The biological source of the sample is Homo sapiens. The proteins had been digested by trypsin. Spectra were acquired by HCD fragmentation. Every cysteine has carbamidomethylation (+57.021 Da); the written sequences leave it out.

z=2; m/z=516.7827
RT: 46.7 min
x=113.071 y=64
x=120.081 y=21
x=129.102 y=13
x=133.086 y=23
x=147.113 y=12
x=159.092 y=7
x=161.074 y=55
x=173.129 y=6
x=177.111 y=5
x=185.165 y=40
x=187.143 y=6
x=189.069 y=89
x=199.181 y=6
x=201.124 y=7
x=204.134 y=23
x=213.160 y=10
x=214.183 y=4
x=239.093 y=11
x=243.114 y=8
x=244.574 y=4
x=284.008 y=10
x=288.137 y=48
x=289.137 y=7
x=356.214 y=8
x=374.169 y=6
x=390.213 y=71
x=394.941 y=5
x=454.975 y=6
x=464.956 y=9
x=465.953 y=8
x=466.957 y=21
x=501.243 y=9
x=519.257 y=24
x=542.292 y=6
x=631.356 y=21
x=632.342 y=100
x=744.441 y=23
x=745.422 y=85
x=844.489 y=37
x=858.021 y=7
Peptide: GMVILQ[+0.9840]WGK
Est. probability: 99%
Monoisotopic mass: 1031.5474 Da; Precursor error: +3.3 ppm; Share of listed intensity explained: 69%; Protein: F-box only protein 30 (FBXO30, Q8TB52); Position in protein: 655-663; Measured neutral mass: 1031.551 Da; Order taken from the database: G1-M2
Annotation:
x=113.071 y=64 "?"
x=120.081 y=21 "?"
x=129.102 y=13 "y(1)-H2O"
x=133.086 y=23 "?"
x=147.113 y=12 "y(1)"
x=159.092 y=7 "imm. W"
x=161.074 y=55 "a(2)"
x=173.129 y=6 "?"
x=177.111 y=5 "?"
x=185.165 y=40 "int. VI-CO"
x=187.143 y=6 "?"
x=189.069 y=89 "b(2)"
x=199.181 y=6 "?"
x=201.124 y=7 "?"
x=204.134 y=23 "y(2)"
x=213.160 y=10 "int. VI"
x=214.183 y=4 "?"
x=239.093 y=11 "?"
x=243.114 y=8 "?"
x=244.574 y=4 "?"
x=284.008 y=10 "?"
x=288.137 y=48 "b(3)"
x=289.137 y=7 "?"
x=356.214 y=8 "int. ILQ[+0.9840]"
x=374.169 y=6 "?"
x=390.213 y=71 "y(3)"
x=394.941 y=5 "?"
x=454.975 y=6 "?"
x=464.956 y=9 "?"
x=465.953 y=8 "?"
x=466.957 y=21 "?"
x=501.243 y=9 "y(4)-H2O"
x=519.257 y=24 "y(4)"
x=542.292 y=6 "int. ILQ[+0.9840]W"
x=631.356 y=21 "?"
x=632.342 y=100 "y(5)"
x=744.441 y=23 "?"
x=745.422 y=85 "y(6)"
x=844.489 y=37 "y(7)"
x=858.021 y=7 "?"